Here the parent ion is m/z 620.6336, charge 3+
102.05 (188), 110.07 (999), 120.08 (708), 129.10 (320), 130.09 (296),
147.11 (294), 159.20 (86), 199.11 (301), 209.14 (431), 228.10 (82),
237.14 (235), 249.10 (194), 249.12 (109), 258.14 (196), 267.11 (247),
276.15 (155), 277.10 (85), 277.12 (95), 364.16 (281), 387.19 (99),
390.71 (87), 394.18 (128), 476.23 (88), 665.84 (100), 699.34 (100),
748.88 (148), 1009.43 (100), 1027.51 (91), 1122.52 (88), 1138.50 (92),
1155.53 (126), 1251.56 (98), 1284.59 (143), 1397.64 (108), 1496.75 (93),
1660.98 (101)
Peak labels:
ion	m/z
imm(E)	102.05
imm(H)	110.07
y1-H2O	129.10
y1-NH3	130.09
y1	147.11
a2	199.11
int(HV-CO)	209.14
int(HV)	237.14
int(EH-H2O)	249.10
y2-H2O	258.14
int(EH)	267.11
y2	276.15
b3	364.16
y3-H2O	387.19
y4	476.23
y11^2	699.34
y12^2	748.88
y9-NH3	1138.50
y9	1155.53
y10	1284.59
y11	1397.64
y12	1496.75
Peptide: PEHVIEQHREEAEEK (confidence 0.99)
Formula: C78H122N24O29
Mass error: -1.1 ppm
Cleavages seen: 7 of 14
Neutral mass: 1858.879 Da
Stretches of unproven order: P1-H3, Q7-E11, A12-E13

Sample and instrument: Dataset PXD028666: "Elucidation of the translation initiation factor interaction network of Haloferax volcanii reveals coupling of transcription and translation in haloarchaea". organism=Haloferax volcanii. Conditions of this sample: material: cytoplasmic extract, nickel affinity eluate; extract: His6-tag co-affinity isolation, tryptic digest. Peptides were produced with trypsin as the protease. Run on LTQ Orbitrap Velos, fragmented with HCD.